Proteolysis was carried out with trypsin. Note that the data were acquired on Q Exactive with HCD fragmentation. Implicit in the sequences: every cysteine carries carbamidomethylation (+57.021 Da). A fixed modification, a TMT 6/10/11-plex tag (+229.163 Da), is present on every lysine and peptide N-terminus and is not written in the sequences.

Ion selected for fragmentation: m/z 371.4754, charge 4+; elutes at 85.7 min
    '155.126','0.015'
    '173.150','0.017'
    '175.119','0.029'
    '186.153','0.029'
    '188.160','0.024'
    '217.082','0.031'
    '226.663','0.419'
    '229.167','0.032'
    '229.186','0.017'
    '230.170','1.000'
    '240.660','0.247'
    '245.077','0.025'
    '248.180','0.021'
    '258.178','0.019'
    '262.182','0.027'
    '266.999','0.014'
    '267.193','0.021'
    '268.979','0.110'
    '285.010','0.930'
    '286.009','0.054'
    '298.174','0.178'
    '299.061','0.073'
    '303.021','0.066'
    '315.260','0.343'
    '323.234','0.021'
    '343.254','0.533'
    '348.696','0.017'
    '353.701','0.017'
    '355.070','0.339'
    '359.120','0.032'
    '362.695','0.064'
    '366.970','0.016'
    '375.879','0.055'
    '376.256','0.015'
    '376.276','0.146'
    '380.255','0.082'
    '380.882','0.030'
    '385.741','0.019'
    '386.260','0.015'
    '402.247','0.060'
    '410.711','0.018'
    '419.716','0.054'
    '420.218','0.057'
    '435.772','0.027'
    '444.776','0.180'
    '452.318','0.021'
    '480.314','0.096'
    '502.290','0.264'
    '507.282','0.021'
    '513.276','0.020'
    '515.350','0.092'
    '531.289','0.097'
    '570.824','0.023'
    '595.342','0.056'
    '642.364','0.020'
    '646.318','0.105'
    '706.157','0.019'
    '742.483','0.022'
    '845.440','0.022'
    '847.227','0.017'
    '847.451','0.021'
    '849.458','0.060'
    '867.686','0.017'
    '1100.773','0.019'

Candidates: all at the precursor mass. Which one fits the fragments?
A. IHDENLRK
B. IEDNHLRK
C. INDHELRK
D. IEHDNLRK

A

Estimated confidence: near certain, 99%
Identified fragments:
* 376.276 = y1
* 323.234 = y3²⁺
* 380.255 = y4²⁺
* 444.776 = y5²⁺
* 502.290 = y6²⁺
* 570.824 = y7²⁺
* 380.882 = y7³⁺
* 343.254 = b1
* 480.314 = b2
* 240.660 = b2²⁺
* 595.342 = b3
* 298.174 = b3²⁺
* 362.695 = b4²⁺
* 419.716 = b5²⁺
* 515.350 = y2-NH3
* 258.178 = y2-NH3²⁺
* 742.483 = y4-NH3
* 435.772 = y5-H2O²⁺
* 410.711 = b5-H2O²⁺
* 315.260 = a1
* 452.318 = a2
* 366.970 = parent-H2O⁴⁺
* 359.120 = DEN internal
* 513.276 = ENLR internal
* 230.170 = intact tag
* 420.218 = b5²⁺ M+1